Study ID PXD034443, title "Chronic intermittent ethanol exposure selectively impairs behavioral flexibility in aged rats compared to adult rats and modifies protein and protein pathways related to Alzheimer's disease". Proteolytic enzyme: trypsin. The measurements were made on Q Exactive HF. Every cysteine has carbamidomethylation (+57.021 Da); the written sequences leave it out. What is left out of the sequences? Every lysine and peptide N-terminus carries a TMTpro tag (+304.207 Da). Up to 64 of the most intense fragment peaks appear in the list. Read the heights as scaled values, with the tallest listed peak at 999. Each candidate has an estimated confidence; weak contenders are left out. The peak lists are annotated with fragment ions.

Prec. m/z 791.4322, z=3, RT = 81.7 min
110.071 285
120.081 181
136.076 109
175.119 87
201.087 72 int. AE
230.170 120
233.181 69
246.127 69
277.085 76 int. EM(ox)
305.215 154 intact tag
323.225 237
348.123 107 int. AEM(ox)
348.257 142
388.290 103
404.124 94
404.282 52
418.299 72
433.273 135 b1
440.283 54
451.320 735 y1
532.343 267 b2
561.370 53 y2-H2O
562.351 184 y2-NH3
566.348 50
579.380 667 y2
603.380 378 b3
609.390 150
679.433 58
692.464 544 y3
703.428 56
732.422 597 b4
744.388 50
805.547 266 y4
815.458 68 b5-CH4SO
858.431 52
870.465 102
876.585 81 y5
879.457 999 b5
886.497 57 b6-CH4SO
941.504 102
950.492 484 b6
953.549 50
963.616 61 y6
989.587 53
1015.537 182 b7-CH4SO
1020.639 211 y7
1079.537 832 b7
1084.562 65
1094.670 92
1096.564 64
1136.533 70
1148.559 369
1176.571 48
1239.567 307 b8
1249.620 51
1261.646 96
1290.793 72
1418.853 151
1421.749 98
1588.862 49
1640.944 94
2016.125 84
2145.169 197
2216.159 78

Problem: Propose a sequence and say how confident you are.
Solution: QVAEM(ox)AECIGSALIQK, confident, 99%

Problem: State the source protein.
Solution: Long-chain-fatty-acid--CoA ligase 1 (Acsl1, P18163), residues 126 to 141.